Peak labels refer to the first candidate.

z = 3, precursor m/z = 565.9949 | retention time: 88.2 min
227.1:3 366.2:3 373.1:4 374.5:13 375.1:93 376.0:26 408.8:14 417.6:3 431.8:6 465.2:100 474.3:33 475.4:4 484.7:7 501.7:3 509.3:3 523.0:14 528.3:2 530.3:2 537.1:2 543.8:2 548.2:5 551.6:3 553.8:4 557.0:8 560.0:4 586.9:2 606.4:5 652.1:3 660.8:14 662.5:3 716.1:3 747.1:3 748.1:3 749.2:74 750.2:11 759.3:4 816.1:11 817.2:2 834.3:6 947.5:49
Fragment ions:
m/z 523.0: y2+ +FK[TMT6plex]
m/z 652.1: y3+ +E
m/z 749.2: y4+ +P
m/z 375.1: y4++
m/z 431.8: y5++ +L
m/z 747.1: b5+
m/z 374.5: b5++
m/z 834.3: b6+ +S
m/z 417.6: b6++
m/z 947.5: b7+ +L
m/z 474.3: b7++
m/z 660.8: b10++ +PEF
m/z 816.1: b6-H2O+
m/z 408.8: b6-H2O++
m/z 465.2: b7-H2O++
m/z 750.2: y4+ isotope
m/z 817.2: b6-H2O+ isotope
Proposed sequence: [TMT6plex]-AEGFISLPEFK[TMT6plex]
Estimated probability: 0.99
Theoretical neutral mass: 1694.9649 Da
Bond coverage: 6 of 10
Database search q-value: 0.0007

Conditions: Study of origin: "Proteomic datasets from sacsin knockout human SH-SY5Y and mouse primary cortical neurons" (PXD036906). The sample comes from Mus musculus. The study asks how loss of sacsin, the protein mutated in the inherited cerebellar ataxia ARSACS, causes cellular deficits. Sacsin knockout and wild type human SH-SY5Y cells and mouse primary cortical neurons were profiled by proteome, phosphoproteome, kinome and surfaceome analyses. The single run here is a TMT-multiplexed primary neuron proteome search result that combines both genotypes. Digestion protease: trypsin. The method of fragmentation was CID. MS2 resolution: low (0.5 m/z tolerance).